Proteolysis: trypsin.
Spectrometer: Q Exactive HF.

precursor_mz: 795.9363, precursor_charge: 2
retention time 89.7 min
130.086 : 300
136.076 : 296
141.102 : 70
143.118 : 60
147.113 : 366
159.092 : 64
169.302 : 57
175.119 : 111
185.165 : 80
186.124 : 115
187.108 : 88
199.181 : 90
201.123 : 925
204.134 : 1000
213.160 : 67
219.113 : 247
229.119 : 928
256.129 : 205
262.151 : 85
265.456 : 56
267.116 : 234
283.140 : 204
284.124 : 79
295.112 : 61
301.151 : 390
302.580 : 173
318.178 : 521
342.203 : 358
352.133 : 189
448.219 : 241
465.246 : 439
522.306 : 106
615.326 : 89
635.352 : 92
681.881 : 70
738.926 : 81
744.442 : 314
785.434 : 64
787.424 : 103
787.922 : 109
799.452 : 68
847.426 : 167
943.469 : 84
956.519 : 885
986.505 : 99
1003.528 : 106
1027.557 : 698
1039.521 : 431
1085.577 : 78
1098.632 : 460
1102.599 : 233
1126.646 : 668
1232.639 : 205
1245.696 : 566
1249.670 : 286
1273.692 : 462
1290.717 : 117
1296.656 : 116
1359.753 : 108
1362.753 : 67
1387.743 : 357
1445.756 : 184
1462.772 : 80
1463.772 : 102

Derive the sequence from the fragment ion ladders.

Given a precursor m/z of 795.9363 and a charge of 2+, the neutral mass equals 1589.858 Da.

We read the y series from the C-terminus, starting from water plus a proton (19.018):
y1 147.113: +128.095 = K
y2 204.134: +57.021 = G
y3 318.178: +114.044 = N
y4 465.246: +147.068 = F
y6 635.352: +170.106 = possibly A + V, or G + L/I (order not shown)
y8 847.426: +212.074 = possibly D + P (order not shown)
y9 1003.528: +156.102 = R
y10 1102.599: +99.071 = V
y11 1249.670: +147.071 = F
y12 1362.753: +113.083 = L/I
What is left from the last y ion to MH+: 228.11 = possibly D + L/I, or E + V, or M + P (order not shown)

b series | from N-terminus | start H+ (1.007):
b2 229.119: +228.112 = possibly D + L/I, or E + V, or M + P (order not shown)
b3 342.203: +113.084 = L/I
b? 744.442: +402.239 = a gap that this step does not resolve
b? 956.519: +212.077 = possibly D + P (order not shown)
b? 1027.557: +71.038 = A
b? 1273.692: +246.135 = possibly F + V (order not shown)
b? 1387.743: +114.051 = N
Final b -> MH+ less water: 185.11 = possibly G + K (order not shown)

Given the precursor mass, the b ion at 1027.557 and the y ion at 465.246 break bonds that are 99.07 apart: V

Reading, N- to C-terminus: [228.112 Da]LFVR[212.077 Da]AVFNGK (unresolved stretches are given as masses). L = Leu or Ile.

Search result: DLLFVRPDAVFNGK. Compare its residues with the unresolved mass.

- DL: calculated 228.111, observed 228.112
- PD: calculated 212.080, observed 212.077
Peptide mass: 1589.857 Da (calculated).

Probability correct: 99%
Peak assignments: y1-NH3+ = 130.086; y1+ = 147.113; y2-H2O+ = 186.124; y2-NH3+ = 187.108; a2+ = 201.123; y2+ = 204.134; b2+ = 229.119; int PDA = 284.124; y3-NH3+ = 301.151; y3+ = 318.178; b3+ = 342.203; y4-NH3+ = 448.219; y4+ = 465.246; y6+ = 635.352; y12++ = 681.881; b6+ = 744.442; precursor-NH3++ = 787.424; precursor-NH3++ isotope = 787.922; y8+ = 847.426; b8+ = 956.519; y9-NH3+ = 986.505; y9+ = 1003.528; b9+ = 1027.557; y10-NH3+ = 1085.577; y10+ = 1102.599; y11-NH3+ = 1232.639; a11+ = 1245.696; y11+ = 1249.670; b11+ = 1273.692; y12+ = 1362.753; b12+ = 1387.743